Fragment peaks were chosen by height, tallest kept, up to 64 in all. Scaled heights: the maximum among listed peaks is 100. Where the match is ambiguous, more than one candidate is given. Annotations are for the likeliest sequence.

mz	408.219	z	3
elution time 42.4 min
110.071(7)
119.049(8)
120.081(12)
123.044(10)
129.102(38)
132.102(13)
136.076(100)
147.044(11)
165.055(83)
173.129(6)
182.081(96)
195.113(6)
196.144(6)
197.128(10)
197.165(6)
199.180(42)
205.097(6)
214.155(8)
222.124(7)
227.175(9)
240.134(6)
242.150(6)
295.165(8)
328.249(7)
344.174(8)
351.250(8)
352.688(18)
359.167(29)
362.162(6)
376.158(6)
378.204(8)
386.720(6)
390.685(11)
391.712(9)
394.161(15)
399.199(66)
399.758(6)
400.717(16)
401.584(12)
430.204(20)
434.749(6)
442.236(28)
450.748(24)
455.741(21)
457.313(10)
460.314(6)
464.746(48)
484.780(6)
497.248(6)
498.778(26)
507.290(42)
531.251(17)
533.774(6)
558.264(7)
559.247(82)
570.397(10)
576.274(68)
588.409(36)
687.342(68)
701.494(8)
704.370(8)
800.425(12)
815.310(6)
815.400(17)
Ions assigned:
* 136.076 = imm Y
* 182.081 = y(1)
* 199.180 = LL-CO internal
* 214.155 = QL-CO internal
* 227.175 = LL internal
* 242.150 = QL internal
* 295.165 = y(2)
* 344.174 = b(6)^2
* 359.167 = b(3)
* 399.199 = b(7)-H2O^2
* 430.204 = b(4)
* 455.741 = b(8)-H2O^2
* 464.746 = b(8)^2
* 531.251 = a(5)
* 533.774 = y(9)^2
* 559.247 = b(5)
* 687.342 = b(6)
* 815.400 = b(7)
Potential peptides:
1. RSDAEKQLLY (confidence 99%)
Formula: C53H87N15O18; Cleavages seen: 8 of 9; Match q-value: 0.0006; Source protein: Tyrosine-protein kinase FRK (FRK, P42685); Position in protein: 123-132; Organism: Homo sapiens; Observed mass: 1221.635 Da

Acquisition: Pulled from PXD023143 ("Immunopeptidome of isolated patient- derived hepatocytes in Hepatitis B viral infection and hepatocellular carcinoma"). Species: Homo sapiens. Conditions of this sample: extract: HLA-I bound peptides (immunoprecipitation). The workflow contained no protease digestion step. Data were collected with HCD fragmentation on Orbitrap Fusion Lumos.